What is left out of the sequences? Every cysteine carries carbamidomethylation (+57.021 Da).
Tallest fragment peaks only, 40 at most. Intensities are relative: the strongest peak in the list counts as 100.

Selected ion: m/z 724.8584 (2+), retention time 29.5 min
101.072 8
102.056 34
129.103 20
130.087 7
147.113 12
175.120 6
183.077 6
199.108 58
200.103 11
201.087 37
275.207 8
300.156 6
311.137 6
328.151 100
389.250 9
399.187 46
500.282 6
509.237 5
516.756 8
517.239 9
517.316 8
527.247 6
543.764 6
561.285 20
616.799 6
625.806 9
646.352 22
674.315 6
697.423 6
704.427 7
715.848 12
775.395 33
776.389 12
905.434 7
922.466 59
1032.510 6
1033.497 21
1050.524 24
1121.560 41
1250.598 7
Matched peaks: 101.072 [imm. Q], 102.056 [imm. E], 129.103 [y1-H2O], 130.087 [y1-NH3], 147.113 [y1], 183.077 [int(AE-H2O)], 199.108 [b2], 200.103 [int(AQ)], 201.087 [int(AE)], 275.207 [y2], 300.156 [a3], 328.151 [b3], 389.250 [y3], 399.187 [b4], 500.282 [y4-NH3], 509.237 [b5-H2O], 516.756 [y8-H2O²⁺], 517.316 [y4], 527.247 [b5], 561.285 [y9²⁺], 616.799 [y10-H2O²⁺], 625.806 [y10²⁺], 646.352 [y5], 674.315 [b6], 715.848 [p-H2O²⁺], 775.395 [y6], 905.434 [y7-NH3], 922.466 [y7], 1032.510 [y8-H2O], 1033.497 [y8-NH3], 1050.524 [y8], 1121.560 [y9], 1250.598 [y10]
Candidate: [+27.9949]-VAEAQFEEQNKK (confidence 90%)
Modified residues: formylation on the N-terminus
Molecular formula: C62H97N17O23
Theoretical neutral mass: 1447.6943 Da
Error: +5.5 ppm
Share of listed intensity explained: 93%
Precursor neutral mass: 1447.702 Da
Order not shown by the fragments: V1-A2

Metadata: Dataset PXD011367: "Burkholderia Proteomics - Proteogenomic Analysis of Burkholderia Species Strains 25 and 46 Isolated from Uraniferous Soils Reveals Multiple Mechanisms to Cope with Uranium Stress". The sample is from Burkholderia sp. H5.7(2011). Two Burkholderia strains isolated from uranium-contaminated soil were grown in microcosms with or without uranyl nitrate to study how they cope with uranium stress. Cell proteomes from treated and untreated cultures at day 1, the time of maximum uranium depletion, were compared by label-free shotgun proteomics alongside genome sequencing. Recorded for this sample: strain: SRS-46; genome: SAMN08567954; material: cells; treatment: uranyl nitrate; dose: 1000 µM uranium; time: 1 day; medium: 4 M medium with 0.04% yeast extract. Protease used: trypsin. The spectra were recorded on Q Exactive.